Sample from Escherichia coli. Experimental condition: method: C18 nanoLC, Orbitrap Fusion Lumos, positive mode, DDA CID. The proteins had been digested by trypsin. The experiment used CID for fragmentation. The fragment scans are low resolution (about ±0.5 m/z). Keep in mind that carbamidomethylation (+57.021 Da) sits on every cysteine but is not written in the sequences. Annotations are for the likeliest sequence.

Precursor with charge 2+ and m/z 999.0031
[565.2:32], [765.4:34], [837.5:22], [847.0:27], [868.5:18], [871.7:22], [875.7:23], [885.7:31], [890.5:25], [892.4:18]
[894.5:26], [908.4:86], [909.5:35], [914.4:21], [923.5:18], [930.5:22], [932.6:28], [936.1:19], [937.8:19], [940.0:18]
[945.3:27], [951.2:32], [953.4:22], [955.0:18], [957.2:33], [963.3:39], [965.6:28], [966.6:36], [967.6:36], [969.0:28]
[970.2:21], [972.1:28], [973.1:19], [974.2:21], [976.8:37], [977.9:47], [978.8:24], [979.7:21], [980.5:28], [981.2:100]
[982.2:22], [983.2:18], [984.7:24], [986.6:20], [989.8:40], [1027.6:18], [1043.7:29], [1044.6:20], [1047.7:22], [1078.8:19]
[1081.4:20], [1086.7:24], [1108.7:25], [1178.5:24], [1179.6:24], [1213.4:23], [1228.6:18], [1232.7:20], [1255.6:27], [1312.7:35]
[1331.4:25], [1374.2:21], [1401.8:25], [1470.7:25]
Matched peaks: 565.2 y4, 765.4 y6, 894.5 y7, 1108.7 y9, 1255.6 y10, 1312.7 y11, 1470.7 y13, 885.7 y16^2+, 1232.7 b12, 989.8 parent-H2O^2+
Interpretation: NLVAEGTGFITETVFENR (likely)
Precursor neutral mass: 1995.992 Da